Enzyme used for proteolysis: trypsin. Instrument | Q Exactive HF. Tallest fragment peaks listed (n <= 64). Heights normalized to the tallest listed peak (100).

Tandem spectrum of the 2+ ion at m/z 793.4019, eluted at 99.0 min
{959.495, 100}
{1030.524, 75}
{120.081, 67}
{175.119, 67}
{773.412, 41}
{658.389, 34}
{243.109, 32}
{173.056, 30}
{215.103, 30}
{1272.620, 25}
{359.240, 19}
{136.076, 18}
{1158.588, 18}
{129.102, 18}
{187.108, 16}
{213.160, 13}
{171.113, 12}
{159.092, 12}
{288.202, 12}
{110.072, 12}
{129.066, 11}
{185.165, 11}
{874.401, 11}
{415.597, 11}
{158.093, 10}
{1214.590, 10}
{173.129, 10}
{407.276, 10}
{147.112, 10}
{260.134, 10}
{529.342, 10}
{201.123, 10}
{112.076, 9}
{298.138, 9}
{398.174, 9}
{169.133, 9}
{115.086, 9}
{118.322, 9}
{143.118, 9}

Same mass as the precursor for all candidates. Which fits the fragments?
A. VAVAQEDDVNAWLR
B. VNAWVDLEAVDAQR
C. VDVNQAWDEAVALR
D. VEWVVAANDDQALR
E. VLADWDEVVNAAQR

Result: C, VDVNQAWDEAVALR. Matched b and y fragment ions: 3 for A, 1 for B, 11 for C, 3 for D and 2 for E.

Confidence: 99%
Assignments: 143.118 internal AV-28; 158.093 y1-17; 159.092 Imm-W; 171.113 internal AV; 175.119 y1; 187.108 a2; 215.103 b2; 243.109 internal NQ; 288.202 y2; 359.240 y3; 529.342 y5; 658.389 y6; 773.412 y7; 959.495 y8; 1030.524 y9; 1158.588 y10; 1272.620 y11